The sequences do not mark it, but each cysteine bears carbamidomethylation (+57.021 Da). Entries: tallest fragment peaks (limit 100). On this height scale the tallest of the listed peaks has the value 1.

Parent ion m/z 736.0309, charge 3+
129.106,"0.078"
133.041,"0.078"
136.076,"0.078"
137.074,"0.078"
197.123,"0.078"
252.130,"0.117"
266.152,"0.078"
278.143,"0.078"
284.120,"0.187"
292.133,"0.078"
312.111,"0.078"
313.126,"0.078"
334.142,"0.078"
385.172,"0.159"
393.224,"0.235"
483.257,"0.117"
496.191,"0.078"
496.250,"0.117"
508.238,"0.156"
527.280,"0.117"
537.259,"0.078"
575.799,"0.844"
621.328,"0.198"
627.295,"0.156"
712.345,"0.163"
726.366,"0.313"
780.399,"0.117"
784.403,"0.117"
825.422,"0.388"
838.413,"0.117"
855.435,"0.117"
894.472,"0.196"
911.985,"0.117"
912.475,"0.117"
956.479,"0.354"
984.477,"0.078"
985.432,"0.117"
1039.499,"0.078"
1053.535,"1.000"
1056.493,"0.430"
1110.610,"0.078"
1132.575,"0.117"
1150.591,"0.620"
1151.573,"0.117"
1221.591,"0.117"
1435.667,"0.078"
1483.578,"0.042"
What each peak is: y3 +FAR = 393.224 | y5 +ID = 621.328 | y6 +Y = 784.403 | y7 +A = 855.435 | y8 +T = 956.479 | y9 +P = 1053.535 | y9^2 = 527.280 | y10 +P = 1150.591 | y10^2 = 575.799 | b6 = 627.295 | b7 +V = 726.366 | b8 +V = 825.422 | b10 +CA = 1056.493 | y7-NH3 = 838.413 | y10-H2O = 1132.575 | APP internal = 266.152 | DFA internal = 334.142 | PADT internal = 385.172 | C(cam) immonium = 133.041 | Y immonium = 136.076
Proposed peptides: {"LPADTEVVCAPPTAYIDFAR": 0.99}
PTMs: only the fixed ones
Calculated monoisotopic mass: 2205.0776 Da
Intensity explained: 67%
Cleavages seen: 10 of 19
Measured neutral mass: 2205.071 Da
Residues the ladder does not order: L1-E6, C9-A10, I16-D17, F18-R20

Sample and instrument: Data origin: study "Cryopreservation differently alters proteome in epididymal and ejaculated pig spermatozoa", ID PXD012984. This one is from Sus scrofa domesticus. Sample conditions: material: spermatozoa. Proteins were proteolysed with trypsin. Mass spectrometer: TripleTOF 5600.